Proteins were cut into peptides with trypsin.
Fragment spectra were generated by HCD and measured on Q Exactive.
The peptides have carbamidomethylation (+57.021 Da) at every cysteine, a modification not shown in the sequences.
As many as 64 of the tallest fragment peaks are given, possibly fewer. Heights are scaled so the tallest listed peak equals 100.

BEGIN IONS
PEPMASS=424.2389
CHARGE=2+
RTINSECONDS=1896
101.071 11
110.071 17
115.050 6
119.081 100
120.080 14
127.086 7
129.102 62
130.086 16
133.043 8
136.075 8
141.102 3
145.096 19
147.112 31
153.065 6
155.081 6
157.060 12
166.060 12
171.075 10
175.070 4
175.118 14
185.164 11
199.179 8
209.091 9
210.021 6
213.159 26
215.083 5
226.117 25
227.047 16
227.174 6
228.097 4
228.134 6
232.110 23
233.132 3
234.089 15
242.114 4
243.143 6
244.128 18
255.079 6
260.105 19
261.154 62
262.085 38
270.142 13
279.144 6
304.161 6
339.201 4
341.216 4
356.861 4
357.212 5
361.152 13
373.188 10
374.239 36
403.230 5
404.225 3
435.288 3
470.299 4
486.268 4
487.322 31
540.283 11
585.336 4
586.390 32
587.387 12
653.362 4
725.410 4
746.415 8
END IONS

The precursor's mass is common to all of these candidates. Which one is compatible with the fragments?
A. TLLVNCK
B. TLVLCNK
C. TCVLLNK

Candidate C: TCVLLNK. The b and y ion matches total 2 for A, 3 for B and 8 for C.

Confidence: near certain
Peaks accounted for: 129.102 = y1-18, 130.086 = y1-17, 133.043 = imm C(cam), 147.112 = y1, 234.089 = a2, 243.143 = y2-18, 244.128 = y2-17, 261.154 = y2, 262.085 = b2, 341.216 = internal LLN, 357.212 = y3-17, 361.152 = b3, 373.188 = internal CVL, 374.239 = y3, 470.299 = y4-17, 487.322 = y4, 586.390 = y5, 746.415 = y6